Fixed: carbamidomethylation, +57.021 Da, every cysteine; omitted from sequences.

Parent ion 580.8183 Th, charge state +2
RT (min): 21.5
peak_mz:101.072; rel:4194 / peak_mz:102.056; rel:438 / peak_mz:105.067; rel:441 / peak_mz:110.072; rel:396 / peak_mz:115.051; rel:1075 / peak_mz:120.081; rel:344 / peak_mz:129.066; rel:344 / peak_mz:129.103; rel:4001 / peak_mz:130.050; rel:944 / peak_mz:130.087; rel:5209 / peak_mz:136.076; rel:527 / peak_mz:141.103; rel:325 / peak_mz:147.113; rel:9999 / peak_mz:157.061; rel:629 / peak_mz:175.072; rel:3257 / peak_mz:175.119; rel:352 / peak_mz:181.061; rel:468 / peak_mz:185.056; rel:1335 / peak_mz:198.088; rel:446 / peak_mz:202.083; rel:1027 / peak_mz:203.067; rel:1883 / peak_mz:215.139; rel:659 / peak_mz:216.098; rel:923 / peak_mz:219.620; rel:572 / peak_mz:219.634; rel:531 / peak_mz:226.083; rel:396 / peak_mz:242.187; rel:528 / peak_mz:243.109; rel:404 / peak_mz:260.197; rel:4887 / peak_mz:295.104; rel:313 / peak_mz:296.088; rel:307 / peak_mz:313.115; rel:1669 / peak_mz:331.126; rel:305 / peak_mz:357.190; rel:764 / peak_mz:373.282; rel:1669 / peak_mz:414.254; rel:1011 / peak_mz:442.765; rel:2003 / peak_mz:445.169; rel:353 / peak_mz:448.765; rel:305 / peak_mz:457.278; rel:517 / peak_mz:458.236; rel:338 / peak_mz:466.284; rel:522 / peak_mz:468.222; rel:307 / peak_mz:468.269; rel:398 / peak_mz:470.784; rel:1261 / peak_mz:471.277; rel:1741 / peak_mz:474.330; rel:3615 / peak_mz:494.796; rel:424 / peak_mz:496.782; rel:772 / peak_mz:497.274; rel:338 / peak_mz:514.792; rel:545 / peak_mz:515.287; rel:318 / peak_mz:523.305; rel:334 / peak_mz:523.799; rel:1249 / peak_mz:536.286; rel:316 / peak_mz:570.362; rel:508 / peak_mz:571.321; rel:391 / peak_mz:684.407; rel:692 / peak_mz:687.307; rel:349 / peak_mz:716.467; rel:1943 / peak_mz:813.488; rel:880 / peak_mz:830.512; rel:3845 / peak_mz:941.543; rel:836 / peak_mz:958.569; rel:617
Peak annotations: y1 at 147.113 | y2 at 260.197 | y3 at 373.282 | y4 at 474.330 | y5 at 716.467 | y6 at 830.512 | y7 at 958.569 | y8++ at 523.305 | b2 at 203.067 | b3 at 331.126 | b4 at 445.169 | b5 at 687.307 | y1-H2O at 129.103 | y1-NH3 at 130.087 | y2-H2O at 242.187 | y6-NH3 at 813.488 | y7-NH3 at 941.543 | y7-H2O++ at 470.784 | y7-NH3++ at 471.277 | y8-NH3++ at 514.792 | b2-H2O at 185.056 | b3-H2O at 313.115 | a2 at 175.072 | int(SQ-H2O) at 198.088 | int(TL) at 215.139 | int(SQ) at 216.098 | int(QN) at 243.109 | int(NK(+114.04)) at 357.190 | int(K(+114.04)TL) at 457.278 | int(NK(+114.04)T) at 458.236 | int(K(+114.04)TLL) at 570.362 | int(NK(+114.04)TL) at 571.321 | Imm-Q at 101.072
Interpretation: DSQNK(+114.04)TLLK, high, 99%
PTMs: a diglycine remnant of ubiquitin on K5
Molecular formula: C48H85N15O18
Theoretical neutral mass: 1159.6197 Da
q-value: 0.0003
From protein: Vacuolar protein sorting-associated protein 41 homolog (VPS41, P49754)
Residues: 504-512
Species: Homo sapiens
Order not fixed by the main ion series: none

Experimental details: Sample from Homo sapiens. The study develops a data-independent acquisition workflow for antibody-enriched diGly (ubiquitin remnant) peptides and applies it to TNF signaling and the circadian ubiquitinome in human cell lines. Conditions of this sample: strain: U2OS; material: cells; treatment: MG132 (proteasome inhibitor); dose: 10 µM; time: 4 h; medium: DMEM with 10% fetal bovine serum; extract: diGly (K-ε-GG) antibody enrichment; fraction: pool P2. Digest: trypsin. Fragment spectra were generated by HCD and measured on Q Exactive.